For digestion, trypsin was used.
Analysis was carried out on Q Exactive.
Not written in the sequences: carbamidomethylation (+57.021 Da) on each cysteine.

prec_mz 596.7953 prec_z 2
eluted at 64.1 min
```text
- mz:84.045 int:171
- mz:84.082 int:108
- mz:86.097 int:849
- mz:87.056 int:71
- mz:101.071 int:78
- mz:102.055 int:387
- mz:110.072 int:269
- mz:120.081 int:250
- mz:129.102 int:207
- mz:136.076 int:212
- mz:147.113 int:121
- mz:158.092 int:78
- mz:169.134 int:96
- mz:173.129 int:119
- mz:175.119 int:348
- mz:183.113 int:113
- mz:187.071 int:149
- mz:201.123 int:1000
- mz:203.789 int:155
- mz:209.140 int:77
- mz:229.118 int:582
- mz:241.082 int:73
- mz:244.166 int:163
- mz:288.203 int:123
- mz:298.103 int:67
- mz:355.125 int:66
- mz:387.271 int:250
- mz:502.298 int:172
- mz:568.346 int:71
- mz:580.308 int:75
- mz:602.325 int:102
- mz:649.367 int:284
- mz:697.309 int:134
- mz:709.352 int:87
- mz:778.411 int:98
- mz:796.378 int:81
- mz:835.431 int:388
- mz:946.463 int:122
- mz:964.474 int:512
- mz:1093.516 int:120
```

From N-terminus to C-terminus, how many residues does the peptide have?
10 residues.

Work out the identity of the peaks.
immonium E-H2O (84.045) | immonium L/I (86.097) | immonium E (102.055) | immonium F (120.081) | y1-NH3+ (158.092) | y1+ (175.119) | int. EG (187.071) | a2+ (201.123) | b2+ (229.118) | y2+ (288.203) | y3+ (387.271) | y4+ (502.298) | y5+ (649.367) | y6+ (778.411) | y7+ (835.431) | y8-H2O+ (946.463) | y8+ (964.474) | y9+ (1093.516)

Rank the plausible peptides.
* VEEGEFDVLR - 0.99

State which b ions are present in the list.
b2.

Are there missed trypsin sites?
Zero missed sites.

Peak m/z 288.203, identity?
m/z 288.203 is labelled y2+, which refers to the last 2 residues (LR), charge 1+.